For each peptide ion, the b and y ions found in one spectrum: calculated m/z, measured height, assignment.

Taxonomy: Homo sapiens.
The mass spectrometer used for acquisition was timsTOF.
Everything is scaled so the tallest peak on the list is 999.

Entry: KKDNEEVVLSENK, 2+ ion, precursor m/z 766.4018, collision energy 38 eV
261.156 887 y(2)
372.224 550 b(3)
390.198 999 y(3)
477.230 112 y(4)
689.383 550 y(6)
843.421 415 b(7)
942.489 864 b(8)
1046.536 696 y(9)
1055.573 370 b(9)

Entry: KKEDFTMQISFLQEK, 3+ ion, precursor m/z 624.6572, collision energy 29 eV
432.745 987 y(7)++
517.298 732 y(4)
648.335 604 b(5)
664.366 302 y(5)
749.383 697 b(6)
751.398 511 y(6)
864.483 534 y(7)
880.423 999 b(7)
992.541 244 y(8)
1008.482 558 b(8)

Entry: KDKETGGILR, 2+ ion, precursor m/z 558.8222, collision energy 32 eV
244.129 222 b(2)
288.203 194 y(2)
372.224 205 b(3)
458.309 163 y(4)
501.267 80 b(4)
515.330 267 y(5)
602.314 232 b(5)
616.378 999 y(6)
745.420 579 y(7)
829.441 225 b(8)
873.515 312 y(8)
942.525 236 b(9)
988.542 607 y(9)

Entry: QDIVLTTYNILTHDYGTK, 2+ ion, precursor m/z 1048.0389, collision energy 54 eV
244.093 669 b(2)
357.177 613 b(3)
456.245 999 b(4)
468.245 622 y(4)
569.329 481 b(5)
583.272 377 y(5)
720.331 622 y(6)
821.379 688 y(7)
934.463 622 y(8)
934.488 236 b(8)
1047.547 85 y(9)
1048.531 179 b(9)
1161.590 415 y(10)
1324.653 386 y(11)
1425.701 452 y(12)
1526.749 415 y(13)